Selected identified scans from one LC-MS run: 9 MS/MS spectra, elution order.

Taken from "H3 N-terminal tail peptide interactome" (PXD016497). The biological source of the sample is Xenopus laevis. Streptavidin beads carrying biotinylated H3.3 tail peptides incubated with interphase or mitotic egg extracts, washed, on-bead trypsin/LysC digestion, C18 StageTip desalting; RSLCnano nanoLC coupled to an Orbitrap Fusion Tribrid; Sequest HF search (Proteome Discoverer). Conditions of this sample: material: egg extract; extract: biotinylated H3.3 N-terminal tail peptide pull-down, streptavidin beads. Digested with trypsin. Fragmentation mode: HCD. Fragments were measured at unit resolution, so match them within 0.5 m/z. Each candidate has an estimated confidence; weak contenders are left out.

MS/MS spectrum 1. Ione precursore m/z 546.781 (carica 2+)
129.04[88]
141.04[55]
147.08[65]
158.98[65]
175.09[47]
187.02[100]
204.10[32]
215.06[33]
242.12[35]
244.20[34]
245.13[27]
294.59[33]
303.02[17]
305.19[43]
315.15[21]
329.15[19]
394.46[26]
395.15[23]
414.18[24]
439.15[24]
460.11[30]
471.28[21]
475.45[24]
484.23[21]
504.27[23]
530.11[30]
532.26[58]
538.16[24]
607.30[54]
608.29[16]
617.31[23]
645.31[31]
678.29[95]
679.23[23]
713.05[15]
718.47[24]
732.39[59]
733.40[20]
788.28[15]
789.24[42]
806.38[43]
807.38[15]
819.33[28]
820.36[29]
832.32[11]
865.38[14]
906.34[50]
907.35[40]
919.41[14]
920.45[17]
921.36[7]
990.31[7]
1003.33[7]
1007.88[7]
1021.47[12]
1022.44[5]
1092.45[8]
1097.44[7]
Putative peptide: ADSSSLNLTGK
Confidence: 0.99
Assigned peaks: {"129.04": "y1-H2O+", "147.08": "y1+", "158.98": "a2+", "187.02": "b2+", "204.10": "y2+", "305.19": "y3+", "532.26": "y5+", "645.31": "y6+", "732.39": "y7+", "733.40": "y7+ isotope", "788.28": "b8+", "819.33": "y8+", "906.34": "y9+", "1003.33": "y10-H2O+", "1021.47": "y10+", "1022.44": "y10+ isotope"}

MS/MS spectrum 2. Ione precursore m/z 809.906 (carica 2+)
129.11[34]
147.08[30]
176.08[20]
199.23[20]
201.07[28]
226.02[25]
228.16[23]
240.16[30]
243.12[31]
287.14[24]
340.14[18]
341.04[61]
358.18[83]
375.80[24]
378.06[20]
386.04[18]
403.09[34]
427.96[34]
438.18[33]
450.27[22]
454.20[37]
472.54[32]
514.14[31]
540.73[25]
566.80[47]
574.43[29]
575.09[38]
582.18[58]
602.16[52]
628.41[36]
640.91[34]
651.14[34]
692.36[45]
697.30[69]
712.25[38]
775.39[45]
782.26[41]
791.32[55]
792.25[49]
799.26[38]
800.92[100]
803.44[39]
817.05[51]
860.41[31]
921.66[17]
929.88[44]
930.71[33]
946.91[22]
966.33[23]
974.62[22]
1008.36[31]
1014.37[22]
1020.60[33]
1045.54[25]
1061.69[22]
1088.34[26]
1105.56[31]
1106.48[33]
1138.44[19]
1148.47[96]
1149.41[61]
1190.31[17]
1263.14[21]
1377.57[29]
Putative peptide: QNDISSTASLAQQQK
Confidence: 0.99
Assigned peaks: {"147.08": "y1+", "226.02": "b2-NH3+", "243.12": "b2+", "340.14": "b3-H2O+", "341.04": "b3-NH3+", "358.18": "b3+", "386.04": "y3-NH3+", "403.09": "y3+", "575.09": "y11++", "602.16": "y5+", "697.30": "y6-H2O+", "799.26": "b8-H2O+", "800.92": "precursor-H2O++", "974.62": "y9+", "1061.69": "y10+", "1088.34": "b11+", "1148.47": "y11+", "1149.41": "y11+ isotope"}

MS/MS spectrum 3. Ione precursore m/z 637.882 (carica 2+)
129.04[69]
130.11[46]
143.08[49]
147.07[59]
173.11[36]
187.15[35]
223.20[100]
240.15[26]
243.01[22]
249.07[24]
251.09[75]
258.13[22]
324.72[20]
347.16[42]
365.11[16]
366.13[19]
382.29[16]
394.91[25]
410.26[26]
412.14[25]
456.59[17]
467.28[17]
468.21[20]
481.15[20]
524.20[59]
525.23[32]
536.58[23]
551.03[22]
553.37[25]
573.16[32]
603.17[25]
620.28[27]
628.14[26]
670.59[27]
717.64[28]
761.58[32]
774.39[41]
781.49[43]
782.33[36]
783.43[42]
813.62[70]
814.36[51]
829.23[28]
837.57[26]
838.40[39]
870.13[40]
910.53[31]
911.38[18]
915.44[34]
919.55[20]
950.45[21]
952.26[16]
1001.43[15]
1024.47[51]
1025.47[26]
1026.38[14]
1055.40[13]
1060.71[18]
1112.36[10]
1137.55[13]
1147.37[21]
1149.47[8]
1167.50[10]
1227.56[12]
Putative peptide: HINPVAAALIQK
Confidence: 0.99
Assigned peaks: {"129.04": "y1-H2O+", "147.07": "y1+", "223.20": "a2+", "251.09": "b2+", "258.13": "y2-NH3+", "347.16": "b3-H2O+", "365.11": "b3+", "774.39": "b8+", "813.62": "y8+", "910.53": "y9+", "911.38": "y9+ isotope", "1024.47": "y10+", "1025.47": "y10+ isotope", "1137.55": "y11+"}

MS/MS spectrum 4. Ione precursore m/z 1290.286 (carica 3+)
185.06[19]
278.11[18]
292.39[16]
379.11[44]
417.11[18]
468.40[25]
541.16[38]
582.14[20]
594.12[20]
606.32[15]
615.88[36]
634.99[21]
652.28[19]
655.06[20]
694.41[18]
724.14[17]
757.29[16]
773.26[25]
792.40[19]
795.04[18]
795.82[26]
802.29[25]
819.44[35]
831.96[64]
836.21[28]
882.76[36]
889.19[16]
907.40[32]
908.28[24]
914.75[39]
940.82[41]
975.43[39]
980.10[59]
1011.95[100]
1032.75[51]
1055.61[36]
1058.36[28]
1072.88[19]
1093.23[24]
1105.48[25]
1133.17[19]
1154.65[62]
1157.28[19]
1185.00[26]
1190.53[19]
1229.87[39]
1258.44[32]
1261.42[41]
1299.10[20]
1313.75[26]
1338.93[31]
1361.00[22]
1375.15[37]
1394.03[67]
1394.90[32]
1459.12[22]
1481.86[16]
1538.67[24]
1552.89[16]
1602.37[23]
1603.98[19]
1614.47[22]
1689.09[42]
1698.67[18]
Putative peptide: NYTLDSAAAASPSVAAATPSPPPQSAVQAPGSTYPNHM(+15.99)K
Confidence: 0.90
Assigned peaks: {"278.11": "b2+", "379.11": "b3+", "694.41": "b6+", "802.29": "y15++", "836.21": "b8+", "907.40": "b9+", "914.75": "b20-H2O++ or y17++", "1011.95": "y19++ or y31+++", "1055.61": "y20++", "1154.65": "y22++", "1190.53": "y23++", "1261.42": "y25++", "1481.86": "y30++", "1552.89": "y32++", "1614.47": "b34++", "1689.09": "y35++"}

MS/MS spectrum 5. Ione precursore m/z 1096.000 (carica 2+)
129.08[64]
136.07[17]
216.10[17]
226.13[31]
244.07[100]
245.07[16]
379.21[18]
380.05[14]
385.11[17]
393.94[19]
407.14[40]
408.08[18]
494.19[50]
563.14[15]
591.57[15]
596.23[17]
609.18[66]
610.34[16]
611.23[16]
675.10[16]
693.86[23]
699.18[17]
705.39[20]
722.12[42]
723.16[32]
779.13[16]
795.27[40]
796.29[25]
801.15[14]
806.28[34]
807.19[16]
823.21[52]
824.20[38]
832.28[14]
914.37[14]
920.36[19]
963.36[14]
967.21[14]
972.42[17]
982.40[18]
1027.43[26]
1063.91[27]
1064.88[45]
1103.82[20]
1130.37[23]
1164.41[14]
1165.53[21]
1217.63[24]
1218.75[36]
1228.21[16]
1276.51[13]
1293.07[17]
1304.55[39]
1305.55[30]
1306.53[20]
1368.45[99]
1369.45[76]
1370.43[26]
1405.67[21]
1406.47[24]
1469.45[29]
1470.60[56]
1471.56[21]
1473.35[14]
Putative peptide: SKYDDITPEDIMSAAM(+15.99)YPK
Confidence: 0.85
Not ruled out: SKYDDITPEDIM(+15.99)SAAMYPK, 0.10
Assigned peaks, taking the likeliest candidate: {"129.08": "y1-H2O+", "136.07": "Y immonium", "216.10": "b2+", "226.13": "y2-H2O+", "244.07": "y2+", "379.21": "b3+", "407.14": "y3+", "494.19": "b4+", "609.18": "b5+", "610.34": "b5+ isotope", "722.12": "b6+", "795.27": "a7+", "806.28": "b7-NH3+", "807.19": "b7-NH3+ isotope", "823.21": "b7+", "914.37": "y8+", "920.36": "b8+", "1027.43": "y9+", "1164.41": "b10+", "1368.45": "y12+", "1369.45": "y12+ isotope", "1469.45": "y13+"}

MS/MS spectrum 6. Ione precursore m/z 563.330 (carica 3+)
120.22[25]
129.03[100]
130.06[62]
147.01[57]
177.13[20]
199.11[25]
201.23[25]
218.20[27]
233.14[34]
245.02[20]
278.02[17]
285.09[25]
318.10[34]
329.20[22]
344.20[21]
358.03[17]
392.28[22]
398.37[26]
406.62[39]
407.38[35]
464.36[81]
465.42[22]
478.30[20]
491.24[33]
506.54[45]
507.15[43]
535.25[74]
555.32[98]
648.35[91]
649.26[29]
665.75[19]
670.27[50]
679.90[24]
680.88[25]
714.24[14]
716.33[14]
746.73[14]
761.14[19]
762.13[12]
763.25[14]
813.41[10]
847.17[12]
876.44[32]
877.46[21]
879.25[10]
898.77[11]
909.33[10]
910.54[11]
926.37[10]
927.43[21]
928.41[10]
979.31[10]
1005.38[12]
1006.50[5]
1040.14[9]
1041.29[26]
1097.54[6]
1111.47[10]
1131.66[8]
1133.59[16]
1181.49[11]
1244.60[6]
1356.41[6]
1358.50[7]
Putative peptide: DGRILKEDILGFLAK
Confidence: 0.99
Assigned peaks: {"129.03": "y1-H2O+", "147.01": "y1+", "218.20": "y2+", "278.02": "b5++", "329.20": "b3+", "406.62": "b7++", "464.36": "b8++", "478.30": "y4+", "491.24": "b13+++", "535.25": "y5+", "555.32": "b5+", "648.35": "y6+", "649.26": "y6+ isotope", "670.27": "b12-H2O++", "680.88": "y12++", "876.44": "y8+", "877.46": "y8+ isotope", "927.43": "b8+", "928.41": "b8+ isotope", "1005.38": "y9+", "1006.50": "y9+ isotope", "1133.59": "y10+"}

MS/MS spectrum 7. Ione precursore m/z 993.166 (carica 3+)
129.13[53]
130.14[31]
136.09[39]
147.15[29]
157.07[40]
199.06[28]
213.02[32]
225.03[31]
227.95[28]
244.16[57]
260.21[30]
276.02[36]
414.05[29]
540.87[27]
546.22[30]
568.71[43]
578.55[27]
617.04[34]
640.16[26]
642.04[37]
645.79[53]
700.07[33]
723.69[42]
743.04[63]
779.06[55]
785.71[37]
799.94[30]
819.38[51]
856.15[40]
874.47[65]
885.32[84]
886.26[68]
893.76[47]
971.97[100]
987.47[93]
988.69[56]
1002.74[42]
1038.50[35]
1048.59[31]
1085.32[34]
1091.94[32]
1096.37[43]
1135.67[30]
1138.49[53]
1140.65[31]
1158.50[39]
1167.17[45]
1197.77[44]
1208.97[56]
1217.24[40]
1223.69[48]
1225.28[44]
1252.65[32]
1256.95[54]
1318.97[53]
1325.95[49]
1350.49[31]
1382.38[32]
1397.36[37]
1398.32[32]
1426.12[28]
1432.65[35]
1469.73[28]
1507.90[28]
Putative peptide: ALDDMVNTLKEISTPVDTNDRELM(+15.99)LK
Confidence: 0.90
Assigned peaks: {"129.13": "y1-H2O+", "147.15": "y1+", "157.07": "a2+", "260.21": "y2+", "546.22": "b5+", "874.47": "y15++", "893.76": "y23+++", "987.47": "precursor-H2O+++", "1135.67": "y9+", "1167.17": "y20++", "1397.36": "y24++"}

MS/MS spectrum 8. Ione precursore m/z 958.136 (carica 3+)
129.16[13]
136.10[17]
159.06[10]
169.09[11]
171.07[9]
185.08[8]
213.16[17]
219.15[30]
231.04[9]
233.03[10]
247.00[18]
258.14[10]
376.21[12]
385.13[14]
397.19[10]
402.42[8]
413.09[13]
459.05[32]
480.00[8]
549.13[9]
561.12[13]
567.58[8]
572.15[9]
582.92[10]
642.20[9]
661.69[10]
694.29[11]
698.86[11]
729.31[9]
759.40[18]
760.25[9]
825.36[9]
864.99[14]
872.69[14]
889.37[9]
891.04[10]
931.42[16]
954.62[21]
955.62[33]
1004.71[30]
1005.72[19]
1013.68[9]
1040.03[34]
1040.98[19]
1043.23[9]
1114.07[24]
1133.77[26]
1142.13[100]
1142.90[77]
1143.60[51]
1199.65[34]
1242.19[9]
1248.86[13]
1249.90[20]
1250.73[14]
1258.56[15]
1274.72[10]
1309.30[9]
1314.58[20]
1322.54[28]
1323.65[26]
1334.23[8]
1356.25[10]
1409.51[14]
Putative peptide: DMETIGFAVYEVPREFYGQSGVHLK
Confidence: 0.90
Assigned peaks: {"129.16": "y1-H2O+", "136.10": "Y immonium", "219.15": "a2+", "247.00": "b2+", "376.21": "b3+", "397.19": "y3+", "459.05": "b4-H2O+", "572.15": "b5-H2O+", "582.92": "y15+++", "759.40": "y13++", "825.36": "y8+", "1004.71": "y17++", "1040.03": "y18++", "1114.07": "y19++", "1142.13": "y20++"}

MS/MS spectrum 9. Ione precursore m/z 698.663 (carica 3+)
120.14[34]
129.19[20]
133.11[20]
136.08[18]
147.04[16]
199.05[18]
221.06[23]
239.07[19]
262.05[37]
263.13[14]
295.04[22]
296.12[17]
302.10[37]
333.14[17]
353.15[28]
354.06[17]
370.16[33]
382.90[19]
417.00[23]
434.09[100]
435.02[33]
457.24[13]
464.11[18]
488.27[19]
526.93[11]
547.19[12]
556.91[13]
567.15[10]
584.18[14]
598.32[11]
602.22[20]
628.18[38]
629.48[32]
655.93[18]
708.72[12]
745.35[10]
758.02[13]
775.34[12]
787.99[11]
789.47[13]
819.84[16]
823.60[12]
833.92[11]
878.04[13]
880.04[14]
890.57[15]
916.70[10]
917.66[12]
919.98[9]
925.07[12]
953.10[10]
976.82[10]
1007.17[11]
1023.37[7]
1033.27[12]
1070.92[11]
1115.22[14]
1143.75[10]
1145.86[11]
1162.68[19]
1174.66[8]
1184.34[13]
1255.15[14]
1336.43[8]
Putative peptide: FNAPVVPSTFNFGNPAPGM(+15.99)N
Confidence: 0.90
Assigned peaks: {"120.14": "F immonium", "133.11": "y1+", "262.05": "b2+", "333.14": "b3+", "434.09": "y4+", "435.02": "y4+ isotope", "584.18": "y6-H2O+", "602.22": "y6+", "628.18": "b6+", "1174.66": "b11+"}